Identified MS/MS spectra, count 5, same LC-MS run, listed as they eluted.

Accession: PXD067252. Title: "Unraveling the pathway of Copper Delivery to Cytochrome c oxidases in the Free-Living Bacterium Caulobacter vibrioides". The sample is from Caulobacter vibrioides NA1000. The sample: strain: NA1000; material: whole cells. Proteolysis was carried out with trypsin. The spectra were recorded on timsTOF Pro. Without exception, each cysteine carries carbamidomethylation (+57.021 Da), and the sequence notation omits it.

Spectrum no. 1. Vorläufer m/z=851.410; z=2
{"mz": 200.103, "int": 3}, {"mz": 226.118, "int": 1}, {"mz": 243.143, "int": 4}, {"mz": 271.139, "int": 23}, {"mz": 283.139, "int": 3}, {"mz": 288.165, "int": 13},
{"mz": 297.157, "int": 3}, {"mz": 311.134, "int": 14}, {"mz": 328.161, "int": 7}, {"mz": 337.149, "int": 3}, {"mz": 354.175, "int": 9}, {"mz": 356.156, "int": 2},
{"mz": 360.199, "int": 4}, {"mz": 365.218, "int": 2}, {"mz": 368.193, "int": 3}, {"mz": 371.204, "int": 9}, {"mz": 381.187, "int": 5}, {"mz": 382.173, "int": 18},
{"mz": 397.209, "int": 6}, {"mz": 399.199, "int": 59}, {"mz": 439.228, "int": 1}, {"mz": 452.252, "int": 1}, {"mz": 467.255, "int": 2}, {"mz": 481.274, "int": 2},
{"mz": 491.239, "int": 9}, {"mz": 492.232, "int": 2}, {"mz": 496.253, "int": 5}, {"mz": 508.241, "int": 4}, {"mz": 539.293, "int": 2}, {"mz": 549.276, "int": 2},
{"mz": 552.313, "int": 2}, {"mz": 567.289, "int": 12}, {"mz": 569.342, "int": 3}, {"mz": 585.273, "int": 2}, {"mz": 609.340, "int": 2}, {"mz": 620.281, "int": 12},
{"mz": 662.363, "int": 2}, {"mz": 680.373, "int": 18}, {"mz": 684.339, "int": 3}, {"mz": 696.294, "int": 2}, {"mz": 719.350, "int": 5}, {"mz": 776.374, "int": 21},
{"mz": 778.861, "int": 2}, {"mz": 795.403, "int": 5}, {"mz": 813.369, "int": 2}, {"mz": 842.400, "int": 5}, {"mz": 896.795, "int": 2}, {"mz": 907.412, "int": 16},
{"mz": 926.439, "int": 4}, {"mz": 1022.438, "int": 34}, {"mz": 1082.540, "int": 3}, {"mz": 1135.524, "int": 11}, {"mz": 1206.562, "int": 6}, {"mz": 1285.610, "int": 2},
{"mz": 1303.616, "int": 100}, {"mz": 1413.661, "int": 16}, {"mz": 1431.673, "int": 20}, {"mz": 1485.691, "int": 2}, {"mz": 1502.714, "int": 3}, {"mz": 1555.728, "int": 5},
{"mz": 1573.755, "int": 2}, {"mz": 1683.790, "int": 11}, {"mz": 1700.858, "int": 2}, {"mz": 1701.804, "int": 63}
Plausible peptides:
#1 AGAAQPAIDMGVEMNAR (0.99)
Explained peaks:
{"mz": 200.103, "int": 3} b3, {"mz": 226.118, "int": 1} internal QP, {"mz": 243.143, "int": 4} a4, {"mz": 271.139, "int": 23} b4, {"mz": 283.139, "int": 3} ?, {"mz": 288.165, "int": 13} ?,
{"mz": 297.157, "int": 3} internal AQP, {"mz": 311.134, "int": 14} ?, {"mz": 328.161, "int": 7} internal GAAQ, {"mz": 337.149, "int": 3} ?, {"mz": 354.175, "int": 9} ?, {"mz": 356.156, "int": 2} ?,
{"mz": 360.199, "int": 4} y3, {"mz": 365.218, "int": 2} ?, {"mz": 368.193, "int": 3} internal AAQP, {"mz": 371.204, "int": 9} a5, {"mz": 381.187, "int": 5} b5-H2O, {"mz": 382.173, "int": 18} b5-NH3,
{"mz": 397.209, "int": 6} internal PAID, {"mz": 399.199, "int": 59} b5, {"mz": 439.228, "int": 1} ?, {"mz": 452.252, "int": 1} ?, {"mz": 467.255, "int": 2} ?, {"mz": 481.274, "int": 2} ?,
{"mz": 491.239, "int": 9} y4, {"mz": 492.232, "int": 2} ?, {"mz": 496.253, "int": 5} b6, {"mz": 508.241, "int": 4} ?, {"mz": 539.293, "int": 2} a7, {"mz": 549.276, "int": 2} b7-H2O,
{"mz": 552.313, "int": 2} ?, {"mz": 567.289, "int": 12} b7, {"mz": 569.342, "int": 3} ?, {"mz": 585.273, "int": 2} internal PAIDMG, {"mz": 609.340, "int": 2} ?, {"mz": 620.281, "int": 12} y5,
{"mz": 662.363, "int": 2} b8-H2O, {"mz": 680.373, "int": 18} b8, {"mz": 684.339, "int": 3} ?, {"mz": 696.294, "int": 2} ?, {"mz": 719.350, "int": 5} y6, {"mz": 776.374, "int": 21} y7,
{"mz": 778.861, "int": 2} y15-NH3²⁺, {"mz": 795.403, "int": 5} b9, {"mz": 813.369, "int": 2} ?, {"mz": 842.400, "int": 5} prec-H2O²⁺, {"mz": 896.795, "int": 2} ?, {"mz": 907.412, "int": 16} y8,
{"mz": 926.439, "int": 4} b10, {"mz": 1022.438, "int": 34} y9, {"mz": 1082.540, "int": 3} b12, {"mz": 1135.524, "int": 11} y10, {"mz": 1206.562, "int": 6} y11, {"mz": 1285.610, "int": 2} y12-H2O,
{"mz": 1303.616, "int": 100} y12, {"mz": 1413.661, "int": 16} y13-H2O, {"mz": 1431.673, "int": 20} y13, {"mz": 1485.691, "int": 2} y14-NH3, {"mz": 1502.714, "int": 3} y14, {"mz": 1555.728, "int": 5} y15-H2O,
{"mz": 1573.755, "int": 2} y15, {"mz": 1683.790, "int": 11} ?, {"mz": 1700.858, "int": 2} ?, {"mz": 1701.804, "int": 63} prec

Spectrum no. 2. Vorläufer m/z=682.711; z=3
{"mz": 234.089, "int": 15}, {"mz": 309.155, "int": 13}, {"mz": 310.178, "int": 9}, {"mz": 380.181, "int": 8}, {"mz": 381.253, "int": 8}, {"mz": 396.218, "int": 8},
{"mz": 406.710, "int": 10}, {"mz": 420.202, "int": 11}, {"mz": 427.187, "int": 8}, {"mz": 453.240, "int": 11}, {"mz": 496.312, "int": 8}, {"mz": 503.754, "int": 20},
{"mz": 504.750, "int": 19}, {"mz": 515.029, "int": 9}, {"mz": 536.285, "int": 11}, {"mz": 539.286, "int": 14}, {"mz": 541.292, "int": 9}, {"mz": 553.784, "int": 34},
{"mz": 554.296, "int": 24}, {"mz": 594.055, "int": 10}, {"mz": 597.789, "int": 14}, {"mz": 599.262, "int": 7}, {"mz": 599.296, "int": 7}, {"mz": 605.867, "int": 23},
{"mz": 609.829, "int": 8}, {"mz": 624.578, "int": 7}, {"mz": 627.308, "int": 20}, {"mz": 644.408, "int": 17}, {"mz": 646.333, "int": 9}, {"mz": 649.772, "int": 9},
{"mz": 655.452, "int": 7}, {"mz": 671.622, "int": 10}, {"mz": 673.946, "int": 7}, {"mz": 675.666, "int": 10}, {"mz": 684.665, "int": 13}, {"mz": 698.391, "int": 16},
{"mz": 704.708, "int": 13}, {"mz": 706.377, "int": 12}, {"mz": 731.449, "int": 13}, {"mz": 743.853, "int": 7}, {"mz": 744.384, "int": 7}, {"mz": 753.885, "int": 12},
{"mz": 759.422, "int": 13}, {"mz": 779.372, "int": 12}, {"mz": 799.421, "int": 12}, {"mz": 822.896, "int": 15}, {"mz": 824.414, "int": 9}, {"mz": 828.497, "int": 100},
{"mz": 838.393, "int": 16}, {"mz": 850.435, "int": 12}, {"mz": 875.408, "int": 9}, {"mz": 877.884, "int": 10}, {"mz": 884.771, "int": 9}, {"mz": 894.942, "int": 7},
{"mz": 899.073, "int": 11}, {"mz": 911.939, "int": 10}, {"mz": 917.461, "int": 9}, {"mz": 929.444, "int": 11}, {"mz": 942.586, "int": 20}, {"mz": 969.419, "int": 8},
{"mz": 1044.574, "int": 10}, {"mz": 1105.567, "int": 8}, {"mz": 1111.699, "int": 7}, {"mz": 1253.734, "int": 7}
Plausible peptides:
#1 RDHAFPNPAVLPSVVVTAR (0.90)
Explained peaks:
{"mz": 234.089, "int": 15} ?, {"mz": 309.155, "int": 13} ?, {"mz": 310.178, "int": 9} ?, {"mz": 380.181, "int": 8} ?, {"mz": 381.253, "int": 8} internal PAVL, {"mz": 396.218, "int": 8} ?,
{"mz": 406.710, "int": 10} ?, {"mz": 420.202, "int": 11} ?, {"mz": 427.187, "int": 8} ?, {"mz": 453.240, "int": 11} ?, {"mz": 496.312, "int": 8} ?, {"mz": 503.754, "int": 20} b9²⁺,
{"mz": 504.750, "int": 19} ?, {"mz": 515.029, "int": 9} ?, {"mz": 536.285, "int": 11} ?, {"mz": 539.286, "int": 14} ?, {"mz": 541.292, "int": 9} ?, {"mz": 553.784, "int": 34} ?,
{"mz": 554.296, "int": 24} ?, {"mz": 594.055, "int": 10} ?, {"mz": 597.789, "int": 14} ?, {"mz": 599.262, "int": 7} ?, {"mz": 599.296, "int": 7} ?, {"mz": 605.867, "int": 23} ?,
{"mz": 609.829, "int": 8} b11²⁺, {"mz": 624.578, "int": 7} ?, {"mz": 627.308, "int": 20} b5, {"mz": 644.408, "int": 17} y6, {"mz": 646.333, "int": 9} ?, {"mz": 649.772, "int": 9} ?,
{"mz": 655.452, "int": 7} ?, {"mz": 671.622, "int": 10} ?, {"mz": 673.946, "int": 7} ?, {"mz": 675.666, "int": 10} ?, {"mz": 684.665, "int": 13} ?, {"mz": 698.391, "int": 16} ?,
{"mz": 704.708, "int": 13} ?, {"mz": 706.377, "int": 12} ?, {"mz": 731.449, "int": 13} y7, {"mz": 743.853, "int": 7} ?, {"mz": 744.384, "int": 7} ?, {"mz": 753.885, "int": 12} ?,
{"mz": 759.422, "int": 13} ?, {"mz": 779.372, "int": 12} ?, {"mz": 799.421, "int": 12} ?, {"mz": 822.896, "int": 15} ?, {"mz": 824.414, "int": 9} ?, {"mz": 828.497, "int": 100} y8,
{"mz": 838.393, "int": 16} b7, {"mz": 850.435, "int": 12} ?, {"mz": 875.408, "int": 9} ?, {"mz": 877.884, "int": 10} ?, {"mz": 884.771, "int": 9} ?, {"mz": 894.942, "int": 7} ?,
{"mz": 899.073, "int": 11} ?, {"mz": 911.939, "int": 10} ?, {"mz": 917.461, "int": 9} b8-H2O, {"mz": 929.444, "int": 11} ?, {"mz": 942.586, "int": 20} ?, {"mz": 969.419, "int": 8} ?,
{"mz": 1044.574, "int": 10} ?, {"mz": 1105.567, "int": 8} b10, {"mz": 1111.699, "int": 7} y11, {"mz": 1253.734, "int": 7} ?

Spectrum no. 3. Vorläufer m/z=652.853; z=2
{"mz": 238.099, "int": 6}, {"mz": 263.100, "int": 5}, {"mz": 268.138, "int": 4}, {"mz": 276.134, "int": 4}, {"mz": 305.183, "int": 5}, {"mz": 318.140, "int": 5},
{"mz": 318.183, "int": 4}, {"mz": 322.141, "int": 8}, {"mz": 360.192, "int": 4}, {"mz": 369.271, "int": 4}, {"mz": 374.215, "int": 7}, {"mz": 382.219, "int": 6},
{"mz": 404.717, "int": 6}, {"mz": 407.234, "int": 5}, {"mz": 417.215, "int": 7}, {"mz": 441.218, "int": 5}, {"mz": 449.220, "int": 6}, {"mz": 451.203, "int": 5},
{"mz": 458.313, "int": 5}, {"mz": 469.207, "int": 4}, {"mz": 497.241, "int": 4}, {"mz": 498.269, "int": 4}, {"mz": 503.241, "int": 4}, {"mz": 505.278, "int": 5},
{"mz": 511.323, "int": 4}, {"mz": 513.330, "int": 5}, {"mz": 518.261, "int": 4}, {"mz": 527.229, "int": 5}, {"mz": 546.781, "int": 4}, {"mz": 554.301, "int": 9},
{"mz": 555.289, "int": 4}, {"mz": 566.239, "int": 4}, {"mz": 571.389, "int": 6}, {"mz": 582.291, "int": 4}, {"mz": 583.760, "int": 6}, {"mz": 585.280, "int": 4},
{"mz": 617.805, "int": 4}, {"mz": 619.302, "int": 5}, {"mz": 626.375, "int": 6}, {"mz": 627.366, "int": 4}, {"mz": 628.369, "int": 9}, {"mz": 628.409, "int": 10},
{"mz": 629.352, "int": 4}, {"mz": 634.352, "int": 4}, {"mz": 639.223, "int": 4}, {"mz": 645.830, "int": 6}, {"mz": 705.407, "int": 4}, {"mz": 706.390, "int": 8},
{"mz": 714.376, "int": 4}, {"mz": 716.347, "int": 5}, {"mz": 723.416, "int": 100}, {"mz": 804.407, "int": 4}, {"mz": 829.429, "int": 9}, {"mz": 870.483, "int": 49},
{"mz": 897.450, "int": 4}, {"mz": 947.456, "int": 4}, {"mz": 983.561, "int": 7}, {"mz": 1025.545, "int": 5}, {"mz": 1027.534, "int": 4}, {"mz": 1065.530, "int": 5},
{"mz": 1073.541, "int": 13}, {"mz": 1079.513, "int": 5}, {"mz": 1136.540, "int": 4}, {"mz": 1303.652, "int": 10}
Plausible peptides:
#1 GTYIFPPGPSLR (0.90)
Explained peaks:
{"mz": 238.099, "int": 6} ?, {"mz": 263.100, "int": 5} ?, {"mz": 268.138, "int": 4} ?, {"mz": 276.134, "int": 4} ?, {"mz": 305.183, "int": 5} ?, {"mz": 318.140, "int": 5} ?,
{"mz": 318.183, "int": 4} ?, {"mz": 322.141, "int": 8} b3, {"mz": 360.192, "int": 4} ?, {"mz": 369.271, "int": 4} ?, {"mz": 374.215, "int": 7} ?, {"mz": 382.219, "int": 6} ?,
{"mz": 404.717, "int": 6} ?, {"mz": 407.234, "int": 5} ?, {"mz": 417.215, "int": 7} b4-H2O, {"mz": 441.218, "int": 5} ?, {"mz": 449.220, "int": 6} ?, {"mz": 451.203, "int": 5} ?,
{"mz": 458.313, "int": 5} ?, {"mz": 469.207, "int": 4} ?, {"mz": 497.241, "int": 4} ?, {"mz": 498.269, "int": 4} ?, {"mz": 503.241, "int": 4} ?, {"mz": 505.278, "int": 5} ?,
{"mz": 511.323, "int": 4} ?, {"mz": 513.330, "int": 5} ?, {"mz": 518.261, "int": 4} ?, {"mz": 527.229, "int": 5} ?, {"mz": 546.781, "int": 4} ?, {"mz": 554.301, "int": 9} a5,
{"mz": 555.289, "int": 4} ?, {"mz": 566.239, "int": 4} ?, {"mz": 571.389, "int": 6} ?, {"mz": 582.291, "int": 4} b5, {"mz": 583.760, "int": 6} ?, {"mz": 585.280, "int": 4} ?,
{"mz": 617.805, "int": 4} ?, {"mz": 619.302, "int": 5} ?, {"mz": 626.375, "int": 6} ?, {"mz": 627.366, "int": 4} ?, {"mz": 628.369, "int": 9} ?, {"mz": 628.409, "int": 10} ?,
{"mz": 629.352, "int": 4} ?, {"mz": 634.352, "int": 4} ?, {"mz": 639.223, "int": 4} ?, {"mz": 645.830, "int": 6} ?, {"mz": 705.407, "int": 4} y7-H2O, {"mz": 706.390, "int": 8} y7-NH3,
{"mz": 714.376, "int": 4} ?, {"mz": 716.347, "int": 5} ?, {"mz": 723.416, "int": 100} y7, {"mz": 804.407, "int": 4} ?, {"mz": 829.429, "int": 9} ?, {"mz": 870.483, "int": 49} y8,
{"mz": 897.450, "int": 4} ?, {"mz": 947.456, "int": 4} ?, {"mz": 983.561, "int": 7} y9, {"mz": 1025.545, "int": 5} ?, {"mz": 1027.534, "int": 4} ?, {"mz": 1065.530, "int": 5} ?,
{"mz": 1073.541, "int": 13} ?, {"mz": 1079.513, "int": 5} ?, {"mz": 1136.540, "int": 4} ?, {"mz": 1303.652, "int": 10} ?

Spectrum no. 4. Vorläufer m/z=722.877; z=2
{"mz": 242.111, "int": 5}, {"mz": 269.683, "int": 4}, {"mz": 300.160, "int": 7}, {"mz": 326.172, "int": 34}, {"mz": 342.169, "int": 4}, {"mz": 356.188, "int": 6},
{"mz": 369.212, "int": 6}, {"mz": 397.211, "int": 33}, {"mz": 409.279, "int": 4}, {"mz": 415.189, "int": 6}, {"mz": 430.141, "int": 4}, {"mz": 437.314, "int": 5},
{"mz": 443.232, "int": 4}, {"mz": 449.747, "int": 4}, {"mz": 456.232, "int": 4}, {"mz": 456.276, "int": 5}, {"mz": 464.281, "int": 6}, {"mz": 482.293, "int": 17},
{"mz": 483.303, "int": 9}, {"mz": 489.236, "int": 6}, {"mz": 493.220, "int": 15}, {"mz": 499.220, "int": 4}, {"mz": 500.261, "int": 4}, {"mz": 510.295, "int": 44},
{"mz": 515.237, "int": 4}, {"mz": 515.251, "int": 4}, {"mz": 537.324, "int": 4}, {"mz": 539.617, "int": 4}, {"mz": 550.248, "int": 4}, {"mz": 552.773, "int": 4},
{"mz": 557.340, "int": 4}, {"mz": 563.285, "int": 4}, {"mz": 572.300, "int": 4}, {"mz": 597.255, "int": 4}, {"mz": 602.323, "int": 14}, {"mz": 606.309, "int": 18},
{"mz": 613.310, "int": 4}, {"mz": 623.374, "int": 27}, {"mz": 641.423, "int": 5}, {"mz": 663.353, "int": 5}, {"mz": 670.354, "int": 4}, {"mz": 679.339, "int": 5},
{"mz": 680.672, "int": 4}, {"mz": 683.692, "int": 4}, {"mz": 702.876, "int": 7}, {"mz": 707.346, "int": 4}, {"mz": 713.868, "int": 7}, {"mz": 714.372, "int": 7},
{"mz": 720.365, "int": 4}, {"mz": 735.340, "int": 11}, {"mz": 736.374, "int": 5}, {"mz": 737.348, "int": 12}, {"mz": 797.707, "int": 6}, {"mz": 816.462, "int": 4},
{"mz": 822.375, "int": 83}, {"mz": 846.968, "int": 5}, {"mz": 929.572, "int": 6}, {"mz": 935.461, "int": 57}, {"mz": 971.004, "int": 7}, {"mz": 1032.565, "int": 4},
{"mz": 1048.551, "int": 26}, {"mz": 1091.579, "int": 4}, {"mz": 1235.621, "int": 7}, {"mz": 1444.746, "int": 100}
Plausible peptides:
#1 PLDALLSEISACR (0.99)
Explained peaks:
{"mz": 242.111, "int": 5} ?, {"mz": 269.683, "int": 4} ?, {"mz": 300.160, "int": 7} ?, {"mz": 326.172, "int": 34} b3, {"mz": 342.169, "int": 4} ?, {"mz": 356.188, "int": 6} ?,
{"mz": 369.212, "int": 6} a4, {"mz": 397.211, "int": 33} b4, {"mz": 409.279, "int": 4} ?, {"mz": 415.189, "int": 6} ?, {"mz": 430.141, "int": 4} ?, {"mz": 437.314, "int": 5} ?,
{"mz": 443.232, "int": 4} ?, {"mz": 449.747, "int": 4} ?, {"mz": 456.232, "int": 4} ?, {"mz": 456.276, "int": 5} ?, {"mz": 464.281, "int": 6} ?, {"mz": 482.293, "int": 17} ?,
{"mz": 483.303, "int": 9} ?, {"mz": 489.236, "int": 6} ?, {"mz": 493.220, "int": 15} y4, {"mz": 499.220, "int": 4} ?, {"mz": 500.261, "int": 4} ?, {"mz": 510.295, "int": 44} b5,
{"mz": 515.237, "int": 4} ?, {"mz": 515.251, "int": 4} ?, {"mz": 537.324, "int": 4} ?, {"mz": 539.617, "int": 4} ?, {"mz": 550.248, "int": 4} ?, {"mz": 552.773, "int": 4} ?,
{"mz": 557.340, "int": 4} ?, {"mz": 563.285, "int": 4} ?, {"mz": 572.300, "int": 4} ?, {"mz": 597.255, "int": 4} ?, {"mz": 602.323, "int": 14} ?, {"mz": 606.309, "int": 18} y5,
{"mz": 613.310, "int": 4} ?, {"mz": 623.374, "int": 27} b6, {"mz": 641.423, "int": 5} ?, {"mz": 663.353, "int": 5} ?, {"mz": 670.354, "int": 4} ?, {"mz": 679.339, "int": 5} ?,
{"mz": 680.672, "int": 4} ?, {"mz": 683.692, "int": 4} ?, {"mz": 702.876, "int": 7} ?, {"mz": 707.346, "int": 4} ?, {"mz": 713.868, "int": 7} prec-H2O²⁺, {"mz": 714.372, "int": 7} prec-NH3²⁺,
{"mz": 720.365, "int": 4} ?, {"mz": 735.340, "int": 11} y6, {"mz": 736.374, "int": 5} ?, {"mz": 737.348, "int": 12} ?, {"mz": 797.707, "int": 6} ?, {"mz": 816.462, "int": 4} ?,
{"mz": 822.375, "int": 83} y7, {"mz": 846.968, "int": 5} ?, {"mz": 929.572, "int": 6} ?, {"mz": 935.461, "int": 57} y8, {"mz": 971.004, "int": 7} ?, {"mz": 1032.565, "int": 4} ?,
{"mz": 1048.551, "int": 26} y9, {"mz": 1091.579, "int": 4} ?, {"mz": 1235.621, "int": 7} ?, {"mz": 1444.746, "int": 100} prec

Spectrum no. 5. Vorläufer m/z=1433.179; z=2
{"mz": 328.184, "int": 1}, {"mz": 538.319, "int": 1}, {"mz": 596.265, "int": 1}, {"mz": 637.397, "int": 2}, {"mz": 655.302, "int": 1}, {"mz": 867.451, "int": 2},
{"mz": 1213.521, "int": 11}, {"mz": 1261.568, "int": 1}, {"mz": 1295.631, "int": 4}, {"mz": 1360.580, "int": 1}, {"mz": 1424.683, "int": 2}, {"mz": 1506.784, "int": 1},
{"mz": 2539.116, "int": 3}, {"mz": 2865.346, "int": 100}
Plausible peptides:
#1 IVDPLVDDVAEEPLFPENNYYEER (0.90)
Explained peaks:
{"mz": 328.184, "int": 1} b3, {"mz": 538.319, "int": 1} b5, {"mz": 596.265, "int": 1} y4, {"mz": 637.397, "int": 2} b6, {"mz": 655.302, "int": 1} ?, {"mz": 867.451, "int": 2} b8,
{"mz": 1213.521, "int": 11} y9, {"mz": 1261.568, "int": 1} ?, {"mz": 1295.631, "int": 4} b12, {"mz": 1360.580, "int": 1} y10, {"mz": 1424.683, "int": 2} prec-NH3²⁺, {"mz": 1506.784, "int": 1} ?,
{"mz": 2539.116, "int": 3} ?, {"mz": 2865.346, "int": 100} prec